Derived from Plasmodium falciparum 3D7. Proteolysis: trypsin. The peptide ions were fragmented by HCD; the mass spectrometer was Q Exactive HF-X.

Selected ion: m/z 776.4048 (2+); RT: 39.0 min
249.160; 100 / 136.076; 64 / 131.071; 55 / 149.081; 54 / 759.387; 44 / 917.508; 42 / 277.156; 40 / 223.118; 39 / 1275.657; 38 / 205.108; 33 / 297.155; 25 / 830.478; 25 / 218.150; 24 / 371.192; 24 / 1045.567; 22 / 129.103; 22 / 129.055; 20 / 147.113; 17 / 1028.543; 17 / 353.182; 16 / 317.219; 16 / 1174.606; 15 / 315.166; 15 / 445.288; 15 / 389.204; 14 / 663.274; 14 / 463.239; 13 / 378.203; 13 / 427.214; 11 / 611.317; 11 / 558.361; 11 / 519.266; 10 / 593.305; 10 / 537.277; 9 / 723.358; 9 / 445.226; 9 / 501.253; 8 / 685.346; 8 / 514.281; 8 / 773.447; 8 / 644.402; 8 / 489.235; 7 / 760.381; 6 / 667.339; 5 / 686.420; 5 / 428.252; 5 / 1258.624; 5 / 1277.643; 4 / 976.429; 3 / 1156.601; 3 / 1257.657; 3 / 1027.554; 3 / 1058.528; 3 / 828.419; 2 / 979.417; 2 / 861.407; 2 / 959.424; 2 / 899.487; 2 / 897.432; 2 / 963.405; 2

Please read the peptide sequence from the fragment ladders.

The precursor, m/z 776.4048 with charge state 2+, has neutral mass 1550.795 Da.

y ladder (C-terminus first), start = water + proton (19.018):
y1 147.113: +128.095 = K
y2 218.150: +71.037 = A
y3 317.219: +99.069 = V
y5 558.361: +241.142 = a mass that would fit L/I + Q
y6 686.420: +128.059 = Q
y7 773.447: +87.027 = S
y8 830.478: +57.031 = G
y9 917.508: +87.030 = S
y10 1045.567: +128.059 = Q
y11 1174.606: +129.039 = E
y12 1275.657: +101.051 = T
Step from the final y ion to the whole peptide (MH+): 276.15 = a mass that would fit L/I + Y

b ions, from the N-terminus, starting at a proton (1.007):
b2 277.156: +276.149 = a mass that would fit L/I + Y
b3 378.203: +101.047 = T

Combined: <gap 276.149>TEQSGSQ<gap 241.142>VAK. These steps give only the mass of each gap.

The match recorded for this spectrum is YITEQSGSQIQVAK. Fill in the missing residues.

The gap of 276.149 is YI, calculated 276.147.
The gap of 241.142 is IQ, calculated 241.143.
Calculated mass 1550.794 Da; observed 1550.795 Da.

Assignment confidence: 0.99
Peak identities: {"y1 +K": 147.113, "y2 +A": 218.150, "y3 +V": 317.219, "y5 +IQ": 558.361, "y6 +Q": 686.420, "y7 +S": 773.447, "y8 +G": 830.478, "y9 +S": 917.508, "y10 +Q": 1045.567, "y11 +E": 1174.606, "y12 +T": 1275.657, "b2 +YI": 277.156, "b3 +T": 378.203, "y1-H2O": 129.103, "y4-NH3": 428.252, "y10-H2O": 1027.554, "y10-NH3": 1028.543, "y10-H2O++": 514.281, "y11-H2O": 1156.601, "y12-H2O": 1257.657, "y12-NH3": 1258.624, "b4-H2O": 489.235, "a2": 249.160, "Imm-Y": 136.076}